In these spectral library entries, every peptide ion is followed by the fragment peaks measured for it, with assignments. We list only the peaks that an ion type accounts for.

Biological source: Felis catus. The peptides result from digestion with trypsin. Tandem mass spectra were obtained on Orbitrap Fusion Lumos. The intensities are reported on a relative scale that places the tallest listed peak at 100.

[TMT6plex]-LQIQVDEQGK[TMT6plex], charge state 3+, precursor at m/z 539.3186
#1 101.071,14 imm Q
#2 230.170,66 intact tag
#3 242.150,8 int QI
#4 245.077,15 int DE
#5 343.255,11 b1
#6 376.276,52 y1
#7 433.297,98 y2
#8 471.313,100 b2
#9 544.330,19 y3-NH3
#10 556.402,15 a3
#11 561.356,36 y3
#12 584.397,63 b3
#13 672.389,10 y4-H2O
#14 684.462,9 a4
#15 690.398,19 y4
#16 712.455,76 b4
#17 805.424,26 y5
#18 811.521,13 b5
#19 904.491,16 y6
#20 926.549,26 b6
Reliability: 0.99

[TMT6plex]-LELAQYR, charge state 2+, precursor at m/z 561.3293
#1 101.071,10 imm Q
#2 112.087,9 imm R-NH3
#3 136.075,37 imm Y
#4 158.092,23 y1-NH3
#5 175.119,58 y1
#6 230.170,80 intact tag
#7 315.260,20 a1
#8 321.156,29 y2-NH3
#9 338.181,9 y2
#10 343.254,29 b1
#11 444.302,11 a2
#12 472.297,56 b2
#13 537.278,20 y4
#14 552.324,13 p-H2O++
#15 552.818,9 p-NH3++
#16 585.381,69 b3
#17 628.422,9 a4
#18 650.362,42 y5
#19 656.418,100 b4
#20 756.481,19 a5
#21 779.405,57 y6
#22 784.477,94 b5
Reliability: 0.99

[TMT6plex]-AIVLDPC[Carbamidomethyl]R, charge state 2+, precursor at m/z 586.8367
#1 158.092,2 y1-NH3
#2 175.118,15 y1
#3 230.170,14 intact tag
#4 258.091,6 int PC[Carbamidomethyl]
#5 273.211,4 a1
#6 301.207,12 b1
#7 386.296,5 a2
#8 414.291,18 b2
#9 415.175,12 y3-NH3
#10 432.202,100 y3
#11 513.359,15 b3
#12 626.443,8 b4
#13 741.470,86 b5
#14 872.465,5 y7
Reliability: 0.99

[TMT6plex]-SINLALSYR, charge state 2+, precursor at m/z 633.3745
#1 136.076,21 imm Y
#2 175.119,31 y1
#3 230.170,100 intact tag
#4 544.326,21 b3
#5 609.337,20 y5
#6 657.415,24 b4
#7 728.446,28 b5
#8 836.458,15 y7
#9 841.534,26 b6
#10 928.563,19 b7
#11 949.548,17 y8
Reliability: 0.99